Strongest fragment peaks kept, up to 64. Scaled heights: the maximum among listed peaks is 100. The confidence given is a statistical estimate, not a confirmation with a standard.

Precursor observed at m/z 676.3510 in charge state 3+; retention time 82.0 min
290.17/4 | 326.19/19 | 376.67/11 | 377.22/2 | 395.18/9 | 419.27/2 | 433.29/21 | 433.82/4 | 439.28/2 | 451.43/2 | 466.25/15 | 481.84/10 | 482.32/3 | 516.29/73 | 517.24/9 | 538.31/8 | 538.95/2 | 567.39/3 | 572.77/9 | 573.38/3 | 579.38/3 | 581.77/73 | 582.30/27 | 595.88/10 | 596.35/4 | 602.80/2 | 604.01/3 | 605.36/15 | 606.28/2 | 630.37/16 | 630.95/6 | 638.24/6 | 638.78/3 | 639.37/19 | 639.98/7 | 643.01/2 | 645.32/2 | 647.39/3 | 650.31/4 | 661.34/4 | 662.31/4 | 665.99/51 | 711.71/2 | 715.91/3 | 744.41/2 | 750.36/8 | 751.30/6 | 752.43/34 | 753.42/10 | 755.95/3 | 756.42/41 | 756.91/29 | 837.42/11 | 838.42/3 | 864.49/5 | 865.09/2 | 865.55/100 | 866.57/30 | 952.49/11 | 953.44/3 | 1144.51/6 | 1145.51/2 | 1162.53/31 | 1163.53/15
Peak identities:
m/z 290.17: y2
m/z 433.29: b6++
m/z 481.84: b7++
m/z 516.29: y4
m/z 517.24: y4 isotope
m/z 538.31: b8++
m/z 572.77: y10-H2O++
m/z 581.77: y10++
m/z 595.88: b9++
m/z 605.36: b4
m/z 606.28: b4 isotope
m/z 639.37: b10++
m/z 661.34: y5-H2O
m/z 662.31: y5-NH3
m/z 665.99: b11-H2O++
m/z 750.36: y6
m/z 752.43: b5
m/z 753.42: b5 isotope
m/z 756.42: b12++
m/z 837.42: y7
m/z 838.42: y7 isotope
m/z 865.55: b6
m/z 866.57: b6 isotope
m/z 952.49: y8
m/z 953.44: y8 isotope
m/z 1144.51: y10-H2O
m/z 1145.51: y10-H2O isotope
m/z 1162.53: y10
m/z 1163.53: y10 isotope
Ranked matches:
1. (+304.21)-TGAAFLPLDSAYPEDR	99%
Modifications: a TMTpro tag on the N-terminus
Precursor mass error: -1.0 ppm
Intensity explained: 74%
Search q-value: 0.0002
Protein: Siderophore biosynthesis non-ribosomal peptide synthetase modules, Bacillibactin synthetase component F (KY5_0303c, A0A291Q0R2)
Neutral mass: 2026.031 Da
Stretches of unproven order: T1-A4, A11-Y12, P13-E14, D15-R16

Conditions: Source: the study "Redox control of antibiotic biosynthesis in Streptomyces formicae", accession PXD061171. The sample derives from Streptomyces formicae. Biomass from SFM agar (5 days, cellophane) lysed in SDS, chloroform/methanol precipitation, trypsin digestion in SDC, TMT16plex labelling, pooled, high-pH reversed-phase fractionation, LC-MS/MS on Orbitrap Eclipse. Sample details: material: whole-cell biomass; medium: SFM agar; time: 5 days growth. Cleaved with trypsin. For these measurements the instrument was Orbitrap Eclipse and fragmentation was done by CID. Fragments were measured at unit resolution, so match them within 0.5 m/z.